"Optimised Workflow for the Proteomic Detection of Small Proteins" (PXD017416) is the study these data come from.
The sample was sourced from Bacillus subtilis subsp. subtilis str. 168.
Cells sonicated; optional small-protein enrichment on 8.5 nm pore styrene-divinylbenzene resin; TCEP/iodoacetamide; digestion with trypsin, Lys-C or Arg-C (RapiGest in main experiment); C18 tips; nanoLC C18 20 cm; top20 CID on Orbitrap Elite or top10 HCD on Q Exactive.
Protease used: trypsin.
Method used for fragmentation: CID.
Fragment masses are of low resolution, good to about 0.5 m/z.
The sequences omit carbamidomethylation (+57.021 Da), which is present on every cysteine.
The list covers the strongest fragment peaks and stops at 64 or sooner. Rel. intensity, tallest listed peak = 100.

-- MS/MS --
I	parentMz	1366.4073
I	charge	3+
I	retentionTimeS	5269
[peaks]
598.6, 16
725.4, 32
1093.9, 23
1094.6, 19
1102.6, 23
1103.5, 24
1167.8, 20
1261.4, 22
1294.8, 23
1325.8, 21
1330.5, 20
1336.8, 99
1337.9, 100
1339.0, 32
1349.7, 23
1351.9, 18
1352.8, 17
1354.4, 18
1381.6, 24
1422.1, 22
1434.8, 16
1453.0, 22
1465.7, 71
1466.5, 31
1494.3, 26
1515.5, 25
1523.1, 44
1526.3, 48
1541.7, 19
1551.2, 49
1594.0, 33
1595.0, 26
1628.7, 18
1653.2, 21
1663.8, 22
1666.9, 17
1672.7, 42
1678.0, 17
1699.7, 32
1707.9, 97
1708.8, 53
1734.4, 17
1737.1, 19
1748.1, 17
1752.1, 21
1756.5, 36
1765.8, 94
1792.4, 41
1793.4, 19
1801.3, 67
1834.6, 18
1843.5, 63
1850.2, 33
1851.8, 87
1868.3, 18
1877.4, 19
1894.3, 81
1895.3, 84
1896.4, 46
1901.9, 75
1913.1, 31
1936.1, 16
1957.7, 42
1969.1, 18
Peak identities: nothing assigned
Leading candidate: unassigned
Precursor neutral mass: 4096.200 Da